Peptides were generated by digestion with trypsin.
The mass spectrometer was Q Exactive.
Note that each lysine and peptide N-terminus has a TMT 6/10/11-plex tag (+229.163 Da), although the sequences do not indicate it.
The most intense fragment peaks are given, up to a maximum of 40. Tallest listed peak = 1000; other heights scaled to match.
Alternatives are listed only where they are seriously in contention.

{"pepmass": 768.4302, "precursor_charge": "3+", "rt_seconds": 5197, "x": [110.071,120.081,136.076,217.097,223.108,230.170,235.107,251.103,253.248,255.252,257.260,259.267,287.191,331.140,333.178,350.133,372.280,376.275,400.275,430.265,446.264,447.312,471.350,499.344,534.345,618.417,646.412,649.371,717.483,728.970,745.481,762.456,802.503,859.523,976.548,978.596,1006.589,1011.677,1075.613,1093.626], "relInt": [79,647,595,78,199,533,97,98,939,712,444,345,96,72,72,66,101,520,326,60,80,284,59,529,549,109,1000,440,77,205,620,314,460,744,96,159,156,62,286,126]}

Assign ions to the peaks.
y1	376.275
y2	447.312
y3	534.345
y4	649.371
y5	762.456
y7	976.548
b1	287.191
b2	400.275
b3	499.344
b4	646.412
b5	745.481
b6	802.503
b7	859.523
b8	1006.589
b9	1093.626
b9-H2O	1075.613
a2	372.280
a3	471.350
a4	618.417
a5	717.483
a8	978.596
int. FS-H2O	217.097
int. SY-CO	223.108
int. FS	235.107
int. SY	251.103
int. YAD	350.133
immonium F	120.081
immonium Y	136.076
tag ion	230.170

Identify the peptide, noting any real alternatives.
1. GIVFVGGFSYADVLDSAK (near certain)

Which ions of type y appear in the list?
y1, y2, y3, y4, y5 and y7.

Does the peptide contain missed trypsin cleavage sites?
No missed sites.